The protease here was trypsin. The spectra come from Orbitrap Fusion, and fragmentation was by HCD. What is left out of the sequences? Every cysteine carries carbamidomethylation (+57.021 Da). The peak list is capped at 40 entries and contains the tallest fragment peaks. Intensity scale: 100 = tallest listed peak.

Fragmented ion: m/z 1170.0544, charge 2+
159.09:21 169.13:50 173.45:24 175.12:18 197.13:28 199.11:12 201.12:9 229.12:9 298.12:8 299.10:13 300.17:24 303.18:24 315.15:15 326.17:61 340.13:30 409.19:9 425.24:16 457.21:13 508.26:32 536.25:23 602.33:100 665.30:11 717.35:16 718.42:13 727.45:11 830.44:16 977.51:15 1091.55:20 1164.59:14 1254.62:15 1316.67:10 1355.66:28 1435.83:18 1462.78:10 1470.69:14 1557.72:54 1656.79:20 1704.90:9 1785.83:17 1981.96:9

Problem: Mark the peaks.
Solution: [(175.12, "y(1)"), (303.18, "y(2)"), (602.33, "y(5)"), (717.35, "y(6)"), (830.44, "y(7)"), (977.51, "y(8)"), (1091.55, "y(9)"), (1254.62, "y(10)"), (1355.66, "y(11)"), (1470.69, "y(12)"), (1557.72, "y(13)"), (1656.79, "y(14)"), (1785.83, "y(15)"), (1981.96, "y(17)"), (340.13, "b(3)-18"), (536.25, "b(5)-18"), (665.30, "b(6)-18"), (199.11, "a(2)"), (169.13, "int(PV-28)"), (197.13, "int(PV)"), (201.12, "int(VE-28)"), (229.12, "int(VE)"), (326.17, "int(PVE)"), (425.24, "int(PVEV)"), (457.21, "int(MPVE)")]

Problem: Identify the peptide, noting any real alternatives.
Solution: EPMPVEVSDTYNFLDGLEQR
Match confidence: probable

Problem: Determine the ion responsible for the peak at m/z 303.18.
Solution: m/z 303.18 is labelled y(2), which refers to the last 2 residues (QR), charge 1+.